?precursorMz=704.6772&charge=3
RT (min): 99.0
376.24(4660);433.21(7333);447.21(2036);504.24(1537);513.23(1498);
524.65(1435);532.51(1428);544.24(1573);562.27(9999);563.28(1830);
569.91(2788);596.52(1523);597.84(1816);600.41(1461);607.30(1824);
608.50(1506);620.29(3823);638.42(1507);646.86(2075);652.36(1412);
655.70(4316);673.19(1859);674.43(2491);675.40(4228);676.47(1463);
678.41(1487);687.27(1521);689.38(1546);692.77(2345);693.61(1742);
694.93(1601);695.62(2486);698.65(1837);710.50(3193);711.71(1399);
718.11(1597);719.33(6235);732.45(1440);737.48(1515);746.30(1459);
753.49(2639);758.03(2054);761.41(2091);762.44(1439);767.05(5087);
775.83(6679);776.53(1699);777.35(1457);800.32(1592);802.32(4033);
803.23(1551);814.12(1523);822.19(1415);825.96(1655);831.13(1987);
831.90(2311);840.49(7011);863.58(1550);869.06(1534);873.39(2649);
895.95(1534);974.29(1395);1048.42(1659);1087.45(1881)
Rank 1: TEHGSEM(ox)LFFGNAIEGK(tmt)
Probability correct: 0.99
Theoretical neutral mass: 2111.0196 Da
Precursor error: -4.7 ppm
Explained intensity: 42%
Cleavages seen: 6 of 16
Protein match: Apolipoprotein B-100 (APOB, P04114)
Position in protein: 2837-2853
Taxon: Homo sapiens
Measured neutral mass: 2111.010 Da
Order not fixed by the main ion series: T1-F9, F10-N12
Ion assignments: 376.24 (y1), 433.21 (y2), 524.65 (b9^2+), 544.24 (y3-H2O), 562.27 (y3), 563.28 (y3 isotope), 675.40 (y4), 676.47 (y4 isotope), 710.50 (b13-H2O^2+), 719.33 (b13^2+), 746.30 (y5), 767.05 (b14-H2O^2+), 775.83 (b14^2+), 840.49 (b15^2+), 869.06 (b16^2+), 1048.42 (b9)

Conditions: The sample under study is from Homo sapiens. Digestion of the proteins employed trypsin. Instrument = Orbitrap Fusion; fragmentation = CID. Fragment masses are of low resolution, good to about 0.5 m/z.